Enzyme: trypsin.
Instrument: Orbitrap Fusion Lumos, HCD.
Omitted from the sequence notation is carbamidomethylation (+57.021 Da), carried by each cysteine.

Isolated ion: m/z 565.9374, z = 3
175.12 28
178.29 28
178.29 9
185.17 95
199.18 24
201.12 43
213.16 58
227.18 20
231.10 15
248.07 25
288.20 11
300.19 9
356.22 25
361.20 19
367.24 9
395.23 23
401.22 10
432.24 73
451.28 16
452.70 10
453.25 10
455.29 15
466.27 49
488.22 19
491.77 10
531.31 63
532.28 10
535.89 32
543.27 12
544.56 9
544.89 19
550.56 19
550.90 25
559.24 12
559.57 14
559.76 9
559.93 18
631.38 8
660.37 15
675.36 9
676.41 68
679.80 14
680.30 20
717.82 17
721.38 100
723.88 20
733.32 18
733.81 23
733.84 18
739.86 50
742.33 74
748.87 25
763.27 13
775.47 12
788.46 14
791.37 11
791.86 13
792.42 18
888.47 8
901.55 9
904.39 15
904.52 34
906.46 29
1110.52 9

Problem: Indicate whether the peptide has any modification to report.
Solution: Yes. Reportable: oxidation on M8 and oxidation to kynurenine on W11.

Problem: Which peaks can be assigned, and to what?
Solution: [(175.12, "y1 +R"), (361.20, "y2 +W"), (432.24, "y3 +A"), (531.31, "y4 +V"), (721.38, "y5 +W[Trp->Kynurenin]"), (792.42, "y6 +A"), (906.46, "y7 +N"), (1110.52, "y9 +GM[Oxidation]"), (742.33, "y13^2+"), (791.86, "y14^2+ +V"), (213.16, "b2 +IV"), (300.19, "b3 +S"), (904.39, "b9"), (733.32, "y13-18^2+"), (733.81, "y13-17^2+"), (185.17, "a2"), (559.93, "p-18^3+")]

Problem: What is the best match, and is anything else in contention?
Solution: IVSDGNGM[Oxidation]NAW[Trp->Kynurenin]VAWR
Confidence: 0.90

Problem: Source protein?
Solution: Lysozyme C (LYZ, P00698, Gallus gallus), residues 116 to 130.